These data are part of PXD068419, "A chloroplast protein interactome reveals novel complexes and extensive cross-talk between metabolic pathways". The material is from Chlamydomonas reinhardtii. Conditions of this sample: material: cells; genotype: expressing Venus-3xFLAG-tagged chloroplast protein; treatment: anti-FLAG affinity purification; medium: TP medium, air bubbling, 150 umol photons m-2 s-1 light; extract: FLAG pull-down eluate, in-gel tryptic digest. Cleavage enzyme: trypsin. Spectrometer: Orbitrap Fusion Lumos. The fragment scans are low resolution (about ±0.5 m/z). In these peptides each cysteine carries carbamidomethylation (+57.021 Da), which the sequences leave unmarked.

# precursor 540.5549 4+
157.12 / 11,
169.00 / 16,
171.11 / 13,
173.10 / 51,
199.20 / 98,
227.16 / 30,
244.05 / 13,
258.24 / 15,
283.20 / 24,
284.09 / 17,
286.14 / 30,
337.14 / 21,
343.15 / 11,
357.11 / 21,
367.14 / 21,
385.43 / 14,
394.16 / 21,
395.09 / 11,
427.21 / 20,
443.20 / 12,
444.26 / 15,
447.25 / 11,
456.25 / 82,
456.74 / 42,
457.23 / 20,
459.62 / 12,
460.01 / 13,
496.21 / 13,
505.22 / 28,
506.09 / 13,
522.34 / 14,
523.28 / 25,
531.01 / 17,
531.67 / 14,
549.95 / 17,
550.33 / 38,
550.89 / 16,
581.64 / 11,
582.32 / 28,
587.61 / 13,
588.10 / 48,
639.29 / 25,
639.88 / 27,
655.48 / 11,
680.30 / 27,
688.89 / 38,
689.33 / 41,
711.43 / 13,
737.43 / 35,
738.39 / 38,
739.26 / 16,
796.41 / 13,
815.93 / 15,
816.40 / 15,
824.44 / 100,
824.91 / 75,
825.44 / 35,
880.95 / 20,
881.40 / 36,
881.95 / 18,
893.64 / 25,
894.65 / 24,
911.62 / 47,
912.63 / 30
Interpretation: LITAIGDVVNHDPVVGDRLR
Conf.: 0.99
Modifications: none
Chemical formula: C94H159N29O29
Calculated mass: 2158.1859 Da
Explained intensity: 40%
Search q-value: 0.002
From protein: Glycogen phosphorylase, muscle form (PYGM, P00489)
Location: 623-642
Organism: Oryctolagus cuniculus
Observed mass: 2158.190 Da
Peak identities:
157.12 / 11 [y1-H2O],
169.00 / 16 [unknown],
171.11 / 13 [unknown],
173.10 / 51 [unknown],
199.20 / 98 [a2],
227.16 / 30 [b2],
244.05 / 13 [unknown],
258.24 / 15 [unknown],
283.20 / 24 [unknown],
284.09 / 17 [unknown],
286.14 / 30 [unknown],
337.14 / 21 [unknown],
343.15 / 11 [unknown],
357.11 / 21 [unknown],
367.14 / 21 [unknown],
385.43 / 14 [unknown],
394.16 / 21 [unknown],
395.09 / 11 [unknown],
427.21 / 20 [unknown],
443.20 / 12 [unknown],
444.26 / 15 [y3],
447.25 / 11 [unknown],
456.25 / 82 [y8^2+],
456.74 / 42 [unknown],
457.23 / 20 [unknown],
459.62 / 12 [unknown],
460.01 / 13 [unknown],
496.21 / 13 [unknown],
505.22 / 28 [unknown],
506.09 / 13 [unknown],
522.34 / 14 [unknown],
523.28 / 25 [unknown],
531.01 / 17 [unknown],
531.67 / 14 [unknown],
549.95 / 17 [unknown],
550.33 / 38 [y15^3+],
550.89 / 16 [unknown],
581.64 / 11 [unknown],
582.32 / 28 [y10^2+],
587.61 / 13 [unknown],
588.10 / 48 [y16^3+],
639.29 / 25 [y11^2+ or y18-H2O^3+],
639.88 / 27 [unknown],
655.48 / 11 [unknown],
680.30 / 27 [unknown],
688.89 / 38 [unknown],
689.33 / 41 [y12^2+],
711.43 / 13 [unknown],
737.43 / 35 [unknown],
738.39 / 38 [y13^2+],
739.26 / 16 [unknown],
796.41 / 13 [y14^2+ or y7-H2O],
815.93 / 15 [unknown],
816.40 / 15 [unknown],
824.44 / 100 [y15^2+],
824.91 / 75 [unknown],
825.44 / 35 [unknown],
880.95 / 20 [unknown],
881.40 / 36 [y16^2+],
881.95 / 18 [unknown],
893.64 / 25 [unknown],
894.65 / 24 [unknown],
911.62 / 47 [y8],
912.63 / 30 [y8 iso1]